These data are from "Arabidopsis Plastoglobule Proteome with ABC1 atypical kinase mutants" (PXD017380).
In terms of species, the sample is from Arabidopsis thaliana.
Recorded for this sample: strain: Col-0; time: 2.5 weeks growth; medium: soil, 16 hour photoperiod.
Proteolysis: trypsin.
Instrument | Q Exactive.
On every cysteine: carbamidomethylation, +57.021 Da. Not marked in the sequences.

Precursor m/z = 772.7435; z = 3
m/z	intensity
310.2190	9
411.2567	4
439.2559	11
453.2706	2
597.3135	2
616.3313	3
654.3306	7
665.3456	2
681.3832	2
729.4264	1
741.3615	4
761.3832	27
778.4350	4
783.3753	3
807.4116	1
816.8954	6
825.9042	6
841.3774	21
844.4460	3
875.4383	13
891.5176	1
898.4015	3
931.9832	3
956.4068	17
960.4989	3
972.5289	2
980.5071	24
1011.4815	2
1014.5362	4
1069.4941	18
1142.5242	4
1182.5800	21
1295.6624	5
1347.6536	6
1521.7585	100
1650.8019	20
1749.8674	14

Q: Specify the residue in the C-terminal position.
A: Arginine, i.e. R.

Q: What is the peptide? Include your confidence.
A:
#1 SGLVPIVEPEILLDGEHDIDR [very high]

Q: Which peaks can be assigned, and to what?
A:
  1521.7585 y13
  761.3832 y13²⁺
  980.5071 y17²⁺
  1182.5800 y10
  841.3774 y7
  1650.8019 y14
  1069.4941 y9
  956.4068 y8
  1749.8674 y15
  875.4383 y15²⁺
  439.2559 internal PIVE
  816.8954 y14-H2O²⁺
  825.9042 y14²⁺
  1295.6624 y11
  931.9832 y16²⁺
  453.2706 internal PEIL
  681.3832 internal PEILLD

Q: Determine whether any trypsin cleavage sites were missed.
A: No site was missed.

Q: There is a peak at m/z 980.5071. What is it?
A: m/z 980.5071, ion y17²⁺, the last 17 residues (PIVEPEILLDGEHDIDR), charge 2+.